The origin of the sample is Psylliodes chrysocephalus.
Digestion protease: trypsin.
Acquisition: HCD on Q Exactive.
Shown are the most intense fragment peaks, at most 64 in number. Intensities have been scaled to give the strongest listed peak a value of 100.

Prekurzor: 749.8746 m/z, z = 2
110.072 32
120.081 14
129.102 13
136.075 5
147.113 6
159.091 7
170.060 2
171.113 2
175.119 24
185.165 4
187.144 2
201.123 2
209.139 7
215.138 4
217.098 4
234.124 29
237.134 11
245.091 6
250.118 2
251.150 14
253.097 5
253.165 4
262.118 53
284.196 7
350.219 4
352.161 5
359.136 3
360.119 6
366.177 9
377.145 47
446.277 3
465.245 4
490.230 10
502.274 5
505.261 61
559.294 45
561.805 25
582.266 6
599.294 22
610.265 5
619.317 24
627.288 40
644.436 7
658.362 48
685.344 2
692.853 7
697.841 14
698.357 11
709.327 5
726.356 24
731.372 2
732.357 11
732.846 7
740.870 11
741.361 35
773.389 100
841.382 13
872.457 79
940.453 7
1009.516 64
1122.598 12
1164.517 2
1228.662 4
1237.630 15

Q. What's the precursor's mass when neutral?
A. Evaluating 2 × (m/z − 1.00728) gives 1497.735 Da.

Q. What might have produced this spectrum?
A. NFDLHVDVGGGNVR
Estimated probability: 0.99

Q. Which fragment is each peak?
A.
- y1, 175.119
- y5, 502.274
- y6, 559.294
- y7, 658.362
- y8, 773.389
- y9, 872.457
- y10, 1009.516
- y10 2+, 505.261
- y11, 1122.598
- y11 2+, 561.805
- y12, 1237.630
- y12 2+, 619.317
- y13 2+, 692.853
- b2, 262.118
- b3, 377.145
- b4, 490.230
- b5, 627.288
- b6, 726.356
- b7, 841.382
- b8, 940.453
- b2-NH3, 245.091
- b3-H2O, 359.136
- b3-NH3, 360.119
- b5-NH3, 610.265
- b6-NH3, 709.327
- a2, 234.124
- a5, 599.294
- a6, 698.357
- parent-H2O 2+, 740.870
- parent-NH3 2+, 741.361
- internal HV-CO, 209.139
- internal HV, 237.134
- internal LH, 251.150
- internal LHV, 350.219
- internal HVD, 352.161
- internal DLH, 366.177
- internal DLHV, 465.245
- imm. H, 110.072
- imm. F, 120.081

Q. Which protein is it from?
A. Uncharacterized protein (PSYICH_LOCUS10537, A0A9P0GHN6), residues 175 to 188.

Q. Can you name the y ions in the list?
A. y1, y5, y6, y7, y8, y9, y10, y11, y12 and y13.

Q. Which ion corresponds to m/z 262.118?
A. m/z 262.118 is due to b2, that is, the first 2 residues (NF), charge 1+.